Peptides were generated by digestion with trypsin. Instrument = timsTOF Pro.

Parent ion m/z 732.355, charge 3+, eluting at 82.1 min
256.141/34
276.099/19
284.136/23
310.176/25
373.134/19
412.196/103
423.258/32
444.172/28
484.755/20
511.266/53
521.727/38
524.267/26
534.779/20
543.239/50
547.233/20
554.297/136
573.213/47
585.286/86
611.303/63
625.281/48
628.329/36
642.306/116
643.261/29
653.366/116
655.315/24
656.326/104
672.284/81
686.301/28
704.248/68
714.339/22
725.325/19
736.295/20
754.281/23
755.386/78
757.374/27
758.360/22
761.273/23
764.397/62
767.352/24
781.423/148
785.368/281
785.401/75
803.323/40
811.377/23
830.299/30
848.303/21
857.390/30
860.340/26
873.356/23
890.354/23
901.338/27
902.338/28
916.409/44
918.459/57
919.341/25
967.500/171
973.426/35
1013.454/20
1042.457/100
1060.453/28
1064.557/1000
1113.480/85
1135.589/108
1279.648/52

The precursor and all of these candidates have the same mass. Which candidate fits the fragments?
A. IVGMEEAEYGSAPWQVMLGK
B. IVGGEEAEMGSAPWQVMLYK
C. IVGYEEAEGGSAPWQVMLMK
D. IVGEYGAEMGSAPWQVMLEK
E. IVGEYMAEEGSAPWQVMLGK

IVGGEEAEMGSAPWQVMLYK, labeled B.

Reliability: very high, 99%
Fragment ions:
m/z 276.099: MGS internal
m/z 284.136: PW internal
m/z 310.176: y2
m/z 373.134: GGEE internal
m/z 412.196: PWQ internal
m/z 423.258: y3
m/z 511.266: PWQV internal
m/z 524.267: y8-NH3++
m/z 554.297: y4
m/z 585.286: b6
m/z 628.329: a7
m/z 642.306: PWQVM internal
m/z 653.366: y5
m/z 656.326: b7
m/z 755.386: PWQVML internal
m/z 757.374: a8
m/z 764.397: y6-NH3
m/z 767.352: b8-H2O
m/z 781.423: y6
m/z 785.368: b8
m/z 916.409: b9
m/z 967.500: y7
m/z 973.426: b10
m/z 1042.457: b11-H2O
m/z 1060.453: b11
m/z 1064.557: y8
m/z 1113.480: b12-H2O
m/z 1135.589: y9
m/z 1279.648: y11